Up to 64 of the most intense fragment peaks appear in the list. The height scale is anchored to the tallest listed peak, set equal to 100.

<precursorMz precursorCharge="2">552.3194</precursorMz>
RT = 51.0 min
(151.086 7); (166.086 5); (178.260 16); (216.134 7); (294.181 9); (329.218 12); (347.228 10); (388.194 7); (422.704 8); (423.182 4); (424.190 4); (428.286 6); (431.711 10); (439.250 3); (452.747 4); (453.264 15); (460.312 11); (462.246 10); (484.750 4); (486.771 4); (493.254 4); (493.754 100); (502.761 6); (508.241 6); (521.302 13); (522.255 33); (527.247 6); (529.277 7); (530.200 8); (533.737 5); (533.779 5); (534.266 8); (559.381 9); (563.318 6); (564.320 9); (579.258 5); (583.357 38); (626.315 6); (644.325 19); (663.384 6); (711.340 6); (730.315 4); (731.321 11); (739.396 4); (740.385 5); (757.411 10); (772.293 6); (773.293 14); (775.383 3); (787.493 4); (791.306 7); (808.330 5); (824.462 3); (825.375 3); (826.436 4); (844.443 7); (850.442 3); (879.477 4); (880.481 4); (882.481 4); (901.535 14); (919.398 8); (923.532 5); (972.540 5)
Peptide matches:
1. TTNDIVISKL, probability 99%
Formula: C48H86N12O17
Calculated mass: 1102.6234 Da
Error: +0.8 ppm
Intensity explained: 23%
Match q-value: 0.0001
Taxon: Homo sapiens
Observed mass: 1102.624 Da
Assigned peaks:
(151.086 7) (none); (166.086 5) (none); (178.260 16) (none); (216.134 7) (none); (294.181 9) (none); (329.218 12) (y3-18); (347.228 10) (y3); (388.194 7) (none); (422.704 8) (none); (423.182 4) (none); (424.190 4) (none); (428.286 6) (int. VISK); (431.711 10) (none); (439.250 3) (none); (452.747 4) (none); (453.264 15) (none); (460.312 11) (y4); (462.246 10) (none); (484.750 4) (none); (486.771 4) (b9^2); (493.254 4) (none); (493.754 100) (none); (502.761 6) (none); (508.241 6) (none); (521.302 13) (none); (522.255 33) (none); (527.247 6) (b5-18); (529.277 7) (none); (530.200 8) (none); (533.737 5) (none); (533.779 5) (none); (534.266 8) (none); (559.381 9) (y5); (563.318 6) (none); (564.320 9) (none); (579.258 5) (none); (583.357 38) (none); (626.315 6) (b6-18); (644.325 19) (b6); (663.384 6) (none); (711.340 6) (none); (730.315 4) (none); (731.321 11) (none); (739.396 4) (b7-18); (740.385 5) (b7-17); (757.411 10) (b7); (772.293 6) (none); (773.293 14) (none); (775.383 3) (none); (787.493 4) (y7); (791.306 7) (none); (808.330 5) (none); (824.462 3) (none); (825.375 3) (none); (826.436 4) (b8-18); (844.443 7) (b8); (850.442 3) (none); (879.477 4) (none); (880.481 4) (none); (882.481 4) (none); (901.535 14) (y8); (919.398 8) (none); (923.532 5) (none); (972.540 5) (b9)

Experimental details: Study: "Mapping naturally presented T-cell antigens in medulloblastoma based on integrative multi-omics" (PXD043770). The biological material was derived from Homo sapiens. Experimental condition: material: brain tumor tissue; clinical group: medulloblastoma; extract: HLA class I immunoprecipitation (W6/32). The peptides under study were measured in the absence of a protease digestion step. Peptides were fragmented with CID and the spectra were recorded on Orbitrap Fusion Lumos.